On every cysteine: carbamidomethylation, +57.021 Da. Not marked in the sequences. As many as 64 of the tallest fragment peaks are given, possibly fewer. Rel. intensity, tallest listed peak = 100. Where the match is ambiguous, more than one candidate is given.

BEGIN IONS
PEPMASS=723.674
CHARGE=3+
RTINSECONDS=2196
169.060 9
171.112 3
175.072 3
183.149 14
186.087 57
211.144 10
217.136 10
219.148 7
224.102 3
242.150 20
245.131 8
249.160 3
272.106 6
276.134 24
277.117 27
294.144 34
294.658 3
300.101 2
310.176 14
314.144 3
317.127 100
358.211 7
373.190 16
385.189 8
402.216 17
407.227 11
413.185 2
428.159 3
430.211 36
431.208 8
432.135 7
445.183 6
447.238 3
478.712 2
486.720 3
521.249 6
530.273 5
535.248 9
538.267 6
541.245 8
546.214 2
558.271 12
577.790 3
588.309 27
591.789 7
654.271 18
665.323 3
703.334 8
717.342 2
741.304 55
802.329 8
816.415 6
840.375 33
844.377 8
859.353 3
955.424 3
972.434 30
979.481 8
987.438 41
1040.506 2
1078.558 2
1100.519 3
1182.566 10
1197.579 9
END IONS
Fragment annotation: 310.176 -> y2 +YK | 654.271 -> y6 | 741.304 -> y7 +S | 840.375 -> y8 +V | 987.438 -> y9 +F | 1100.519 -> y10 +L | 1197.579 -> y11 +P | 171.112 -> b2 +GI | 844.377 -> b7 | 972.434 -> b8 +Q | 486.720 -> b8++ | 535.248 -> b9++ +P | 1182.566 -> b10 +L | 591.789 -> b10++ | 665.323 -> b11++ +F | 358.211 -> internal PLF | 546.214 -> internal CFHT
What it could be:
1. GICFHTQQPLFVSGGDDYK, probability 0.99
Modified residues: only the fixed ones; Explained intensity: 31%; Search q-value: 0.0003; Observed mass: 2168.000 Da; Residues whose order the peaks leave open: G1-I2, C3-Q7, G14-D17, Y18-K19

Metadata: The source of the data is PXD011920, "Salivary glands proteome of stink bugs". Recorded for this sample: material: salivary glands (mature females); extract: soluble protein, trypsin digest. The proteins had been digested by trypsin. MS instrument: Q Exactive Plus.